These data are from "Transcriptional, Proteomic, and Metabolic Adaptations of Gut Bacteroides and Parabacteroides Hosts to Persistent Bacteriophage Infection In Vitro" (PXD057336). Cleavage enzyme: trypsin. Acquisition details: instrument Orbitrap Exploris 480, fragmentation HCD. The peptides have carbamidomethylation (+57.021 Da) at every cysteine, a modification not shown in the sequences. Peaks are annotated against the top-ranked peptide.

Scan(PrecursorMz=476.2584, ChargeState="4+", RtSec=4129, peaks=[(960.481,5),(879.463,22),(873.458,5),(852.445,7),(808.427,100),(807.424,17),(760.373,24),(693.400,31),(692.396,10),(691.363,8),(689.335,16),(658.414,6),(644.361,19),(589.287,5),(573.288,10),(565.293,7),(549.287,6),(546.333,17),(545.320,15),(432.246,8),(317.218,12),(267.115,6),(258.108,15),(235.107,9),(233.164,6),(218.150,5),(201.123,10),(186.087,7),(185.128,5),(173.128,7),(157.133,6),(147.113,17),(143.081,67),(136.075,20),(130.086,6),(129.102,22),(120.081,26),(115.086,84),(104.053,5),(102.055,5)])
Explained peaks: y1 +K (147.113) | y6 (689.335) | y7 +A (760.373) | y8 +L (873.458) | y9 +S (960.481) | y11++ +AN (573.288) | b6 (644.361) | y1-H2O (129.102) | y1-NH3 (130.086) | b3-H2O++ (143.081) | imm. E (102.055) | imm. F (120.081)
Leading candidate: SKSLEVIANSLAGFNHSK (90%)
Elemental formula: C83H136N24O27; Calculated monoisotopic mass: 1901.0007 Da; Bond coverage: 7 of 17; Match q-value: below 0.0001; Precursor neutral mass: 1901.004 Da; Stretches of unproven order: S1-V6, A8-N9, G13-S17
Likely co-fragmented peptide: AADFLDGIK (2+, m/z 475.25): b3 (258.108) | y3 (317.218) | y4 (432.246) | y6 (692.396) | y7 (807.424)